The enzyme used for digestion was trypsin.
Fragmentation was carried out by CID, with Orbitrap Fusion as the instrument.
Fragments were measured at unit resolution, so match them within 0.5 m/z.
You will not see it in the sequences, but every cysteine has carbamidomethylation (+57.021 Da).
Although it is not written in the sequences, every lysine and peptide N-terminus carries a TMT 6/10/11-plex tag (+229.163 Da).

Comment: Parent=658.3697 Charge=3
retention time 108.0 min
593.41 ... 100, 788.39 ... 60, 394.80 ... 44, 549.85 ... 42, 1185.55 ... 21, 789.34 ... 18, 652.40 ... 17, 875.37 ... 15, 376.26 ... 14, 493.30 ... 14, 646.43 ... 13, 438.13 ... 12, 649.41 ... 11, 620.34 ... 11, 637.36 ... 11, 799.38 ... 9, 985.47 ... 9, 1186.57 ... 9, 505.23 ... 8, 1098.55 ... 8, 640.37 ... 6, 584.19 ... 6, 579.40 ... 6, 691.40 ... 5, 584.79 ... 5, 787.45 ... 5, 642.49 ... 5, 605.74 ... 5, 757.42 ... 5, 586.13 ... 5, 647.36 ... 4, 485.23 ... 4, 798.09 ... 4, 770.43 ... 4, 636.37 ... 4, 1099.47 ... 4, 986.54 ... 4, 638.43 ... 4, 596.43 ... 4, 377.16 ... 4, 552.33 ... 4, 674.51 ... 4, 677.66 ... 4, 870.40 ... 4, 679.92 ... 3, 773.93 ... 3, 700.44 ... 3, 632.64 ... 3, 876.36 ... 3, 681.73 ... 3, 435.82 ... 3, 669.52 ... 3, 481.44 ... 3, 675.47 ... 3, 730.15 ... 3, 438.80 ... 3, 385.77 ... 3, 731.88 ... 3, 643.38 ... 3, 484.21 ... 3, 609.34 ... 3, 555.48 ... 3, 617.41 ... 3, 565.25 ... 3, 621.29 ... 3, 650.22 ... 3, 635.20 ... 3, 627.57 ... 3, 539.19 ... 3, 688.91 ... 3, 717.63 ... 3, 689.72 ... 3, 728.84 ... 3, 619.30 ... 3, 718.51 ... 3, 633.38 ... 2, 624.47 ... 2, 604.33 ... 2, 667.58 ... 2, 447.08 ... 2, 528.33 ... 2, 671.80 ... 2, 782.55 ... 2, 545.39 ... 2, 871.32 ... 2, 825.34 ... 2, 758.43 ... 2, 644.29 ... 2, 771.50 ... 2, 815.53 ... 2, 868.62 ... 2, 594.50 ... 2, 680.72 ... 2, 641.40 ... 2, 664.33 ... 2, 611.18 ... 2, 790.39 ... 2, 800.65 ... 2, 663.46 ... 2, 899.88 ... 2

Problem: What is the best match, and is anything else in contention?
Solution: GVVTNGLDLSPADEK
Match probability: 99%

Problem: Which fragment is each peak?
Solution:
ion	m/z
y1	376.26
y1 iso1	377.16
y5^2	394.80
y6^2	438.13
b3	485.23
b8^2	493.30
y2	505.23
b9^2	549.85
b10^2	593.41
y3	620.34
y3 iso1	621.29
y10^2	637.36
prec-18^3	652.40
y4	691.40
b5	700.44
b6	757.42
b6 iso1	758.43
y5	788.39
y5 iso1	789.34
b14^2	799.38
b7	870.40
b7 iso1	871.32
y6	875.37
y6 iso1	876.36
b8	985.47
b8 iso1	986.54
b9	1098.55
b9 iso1	1099.47
b10	1185.55
b10 iso1	1186.57